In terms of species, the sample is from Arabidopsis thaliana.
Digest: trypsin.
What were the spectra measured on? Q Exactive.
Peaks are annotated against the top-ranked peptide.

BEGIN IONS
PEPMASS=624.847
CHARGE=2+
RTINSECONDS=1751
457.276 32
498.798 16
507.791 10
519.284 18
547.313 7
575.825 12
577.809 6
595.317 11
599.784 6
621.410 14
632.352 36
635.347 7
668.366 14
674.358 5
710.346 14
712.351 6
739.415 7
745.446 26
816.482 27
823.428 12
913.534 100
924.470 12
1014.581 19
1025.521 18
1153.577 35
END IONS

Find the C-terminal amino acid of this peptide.
Lysine [K].

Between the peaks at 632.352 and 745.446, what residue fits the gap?
Measured gap 113.094 versus residue mass 113.084: a match to leucine or isoleucine (L/I).

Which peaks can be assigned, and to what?
519.284  y5
632.352  y6
745.446  y7
816.482  y8
913.534  y9
457.276  y9²⁺
1014.581  y10
507.791  y10²⁺
498.798  y10-H2O²⁺

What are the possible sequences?
YATPALLSADVK [almost certain, 99%]

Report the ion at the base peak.
The peak at m/z 913.534 comes from y9, that is, the last 9 residues (PALLSADVK), charge 1+.

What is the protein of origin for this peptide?
Heat shock 70 kDa protein 14 (HSP70-14, Q9S7C0), residues 760 to 771 (not unique: other genes encoding it, 7).

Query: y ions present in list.
y5, y6, y7, y8, y9 and y10.

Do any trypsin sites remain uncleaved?
Count: 0.